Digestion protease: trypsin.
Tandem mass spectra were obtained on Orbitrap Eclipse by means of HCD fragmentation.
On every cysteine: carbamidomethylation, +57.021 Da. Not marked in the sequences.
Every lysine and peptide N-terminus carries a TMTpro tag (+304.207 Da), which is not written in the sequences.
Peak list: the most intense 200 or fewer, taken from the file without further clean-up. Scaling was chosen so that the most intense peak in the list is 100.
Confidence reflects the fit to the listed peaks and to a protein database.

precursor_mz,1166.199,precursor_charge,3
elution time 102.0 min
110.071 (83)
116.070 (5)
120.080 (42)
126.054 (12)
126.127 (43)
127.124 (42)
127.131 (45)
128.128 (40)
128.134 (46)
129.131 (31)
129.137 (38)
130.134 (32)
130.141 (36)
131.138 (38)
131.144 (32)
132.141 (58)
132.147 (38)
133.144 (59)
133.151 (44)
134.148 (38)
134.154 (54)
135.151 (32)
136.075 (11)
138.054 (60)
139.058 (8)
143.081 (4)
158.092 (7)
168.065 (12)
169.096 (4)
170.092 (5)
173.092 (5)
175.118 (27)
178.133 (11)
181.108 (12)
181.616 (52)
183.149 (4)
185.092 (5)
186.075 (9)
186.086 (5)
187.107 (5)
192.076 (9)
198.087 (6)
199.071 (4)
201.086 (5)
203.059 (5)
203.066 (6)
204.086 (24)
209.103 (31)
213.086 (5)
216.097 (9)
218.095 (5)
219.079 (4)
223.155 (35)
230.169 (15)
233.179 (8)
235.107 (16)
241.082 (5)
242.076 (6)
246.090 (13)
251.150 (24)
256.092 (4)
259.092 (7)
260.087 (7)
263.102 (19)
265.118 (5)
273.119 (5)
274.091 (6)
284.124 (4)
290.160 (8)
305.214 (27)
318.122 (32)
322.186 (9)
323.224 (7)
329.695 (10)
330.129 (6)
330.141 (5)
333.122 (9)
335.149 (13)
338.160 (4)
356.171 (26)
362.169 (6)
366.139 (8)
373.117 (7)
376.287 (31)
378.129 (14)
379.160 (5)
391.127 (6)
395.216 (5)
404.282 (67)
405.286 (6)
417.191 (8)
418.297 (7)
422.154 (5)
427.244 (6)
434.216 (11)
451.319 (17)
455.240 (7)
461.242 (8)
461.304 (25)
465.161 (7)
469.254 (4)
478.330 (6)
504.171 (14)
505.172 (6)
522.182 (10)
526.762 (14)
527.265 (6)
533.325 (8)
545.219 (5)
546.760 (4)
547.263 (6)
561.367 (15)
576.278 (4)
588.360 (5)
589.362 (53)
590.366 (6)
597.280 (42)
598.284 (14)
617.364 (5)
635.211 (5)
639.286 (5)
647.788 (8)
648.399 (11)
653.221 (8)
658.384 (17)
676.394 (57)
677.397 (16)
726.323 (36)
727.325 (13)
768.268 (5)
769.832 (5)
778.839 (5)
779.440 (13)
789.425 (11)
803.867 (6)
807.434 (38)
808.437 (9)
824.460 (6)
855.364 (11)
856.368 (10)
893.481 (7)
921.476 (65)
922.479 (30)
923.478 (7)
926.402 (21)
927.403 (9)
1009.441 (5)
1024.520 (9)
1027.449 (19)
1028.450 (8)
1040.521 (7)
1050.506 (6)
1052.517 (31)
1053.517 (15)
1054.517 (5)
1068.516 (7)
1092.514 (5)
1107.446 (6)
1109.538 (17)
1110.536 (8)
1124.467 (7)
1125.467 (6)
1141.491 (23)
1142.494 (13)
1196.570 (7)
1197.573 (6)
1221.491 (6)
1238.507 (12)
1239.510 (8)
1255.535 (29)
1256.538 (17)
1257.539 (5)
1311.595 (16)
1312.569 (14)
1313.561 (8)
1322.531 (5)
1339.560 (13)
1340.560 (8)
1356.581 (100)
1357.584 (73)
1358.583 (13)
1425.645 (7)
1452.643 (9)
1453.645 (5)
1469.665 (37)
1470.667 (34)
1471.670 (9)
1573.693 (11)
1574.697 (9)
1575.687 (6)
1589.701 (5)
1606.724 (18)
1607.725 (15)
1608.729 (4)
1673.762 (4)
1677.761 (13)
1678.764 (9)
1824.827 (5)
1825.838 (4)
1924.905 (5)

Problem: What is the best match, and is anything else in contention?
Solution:
* VGQSMNMGSDFDVFAHITNNTAEEYVCR - 99%

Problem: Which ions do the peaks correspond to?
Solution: 110.071: H immonium; 120.080: F immonium; 126.127: reporter; 127.124: reporter; 127.131: reporter; 128.128: reporter; 128.134: reporter; 129.131: reporter; 129.137: reporter; 130.134: reporter; 130.141: reporter; 131.138: reporter; 131.144: reporter; 132.141: reporter; 132.147: reporter; 133.144: reporter; 133.151: reporter; 134.148: reporter; 134.154: reporter; 135.151: reporter; 136.075: Y immonium; 158.092: y1-NH3; 173.092: int(TA); 175.118: y1; 181.108: int(AH-CO); 186.086: int(GQ); 198.087: int(QS-H2O); 201.086: int(AE); 203.066: int(SD); 209.103: int(AH); 216.097: int(QS); 218.095: int(MN-CO); 219.079: int(SM); 223.155: int(HI-CO); 235.107: int(DF-CO); 241.082: int(EE-H2O); 242.076: int(GSD-H2O); 246.090: int(MN); 251.150: int(HI); 259.092: int(EE); 260.087: int(GSD); 263.102: int(DF); 273.119: int(GQS); 305.214: intact tag; 318.122: y2-NH3; 322.186: int(AHI); 330.129: int(AEE); 330.141: int(TNN); 333.122: int(SMN); 335.149: y2; 356.171: int(FAH); 362.169: int(FDV); 376.287: a1; 378.129: int(DFD); 391.127: int(MGSD); 404.282: b1; 405.286: b1 isotope; 417.191: y3-NH3; 422.154: int(EEY); 434.216: y3; 455.240: int(VFAH); 461.304: b2; 465.161: int(SDFD); 469.254: int(FAHI); 561.367: a3; 589.362: b3; 590.366: b3 isotope; 597.280: y4; 598.284: y4 isotope; 648.399: a4; 658.384: b4-H2O; 676.394: b4; 677.397: b4 isotope; 726.323: y5; 727.325: y5 isotope; 779.440: a5; 789.425: b5-H2O; 803.867: y13++; 807.434: b5; 808.437: b5 isotope; 855.364: y6; 856.368: y6 isotope; 893.481: a6; 921.476: b6; 922.479: b6 isotope; 923.478: b6 2nd isotope; 926.402: y7; 927.403: y7 isotope; 1009.441: y8-H2O; 1024.520: a7; 1027.449: y8; 1028.450: y8 isotope; 1052.517: b7; 1053.517: b7 isotope; 1054.517: b7 2nd isotope; 1092.514: b8-NH3; 1109.538: b8; 1110.536: b8 isotope; 1124.467: y9-NH3; 1125.467: y9-NH3 isotope; 1141.491: y9; 1142.494: y9 isotope; 1196.570: b9; 1197.573: b9 isotope; 1238.507: y10-NH3; 1239.510: y10-NH3 isotope; 1255.535: y10; 1256.538: y10 isotope; 1257.539: y10 2nd isotope; 1311.595: b10; 1339.560: y11-NH3; 1340.560: y11-NH3 isotope; 1356.581: y11; 1357.584: y11 isotope; 1358.583: y11 2nd isotope; 1452.643: y12-NH3; 1453.645: y12-NH3 isotope; 1469.665: y12; 1470.667: y12 isotope; 1471.670: y12 2nd isotope; 1573.693: b12; 1574.697: b12 isotope; 1575.687: b12 2nd isotope; 1589.701: y13-NH3; 1606.724: y13; 1607.725: y13 isotope; 1608.729: y13 2nd isotope; 1677.761: y14; 1678.764: y14 isotope; 1824.827: y15; 1825.838: y15 isotope

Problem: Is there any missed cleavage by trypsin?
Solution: Zero.

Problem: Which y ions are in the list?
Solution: y1, y2, y3, y4, y5, y6, y7, y8, y9, y10, y11, y12, y13, y14 and y15.